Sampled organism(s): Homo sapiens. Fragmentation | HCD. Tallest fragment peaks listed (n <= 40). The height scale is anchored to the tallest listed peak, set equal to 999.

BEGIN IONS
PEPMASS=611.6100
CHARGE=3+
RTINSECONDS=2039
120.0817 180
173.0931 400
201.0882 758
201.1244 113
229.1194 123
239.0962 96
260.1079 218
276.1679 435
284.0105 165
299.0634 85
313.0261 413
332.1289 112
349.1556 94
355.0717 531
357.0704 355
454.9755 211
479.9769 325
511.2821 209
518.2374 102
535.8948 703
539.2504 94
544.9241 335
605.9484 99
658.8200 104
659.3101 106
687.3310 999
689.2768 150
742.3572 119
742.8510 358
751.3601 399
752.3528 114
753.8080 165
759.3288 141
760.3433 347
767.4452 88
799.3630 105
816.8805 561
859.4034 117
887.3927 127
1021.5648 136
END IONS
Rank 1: AEMQGSELQVTMHDTR
Match probability: 0.90
Other candidates: n/a
Modifications: none
Chemical formula: C73H121N23O28S2
Precursor error: -6.1 ppm
Explained intensity: 51%
Bond coverage: 6 of 15
Protein's organism: Homo sapiens
Precursor neutral mass: 1831.808 Da
Assignments: a2 at 173.0931; b2 at 201.0882; int. VT at 201.1244; int. MQ at 260.1079; y2 at 276.1679; b3 at 332.1289; y14+++ at 544.9241; y11++ at 658.8200; y12++ at 687.3310; y13-H2O++ at 742.3572; y13-NH3++ at 742.8510; y13++ at 751.3601; y6 at 760.3433; y14++ at 816.8805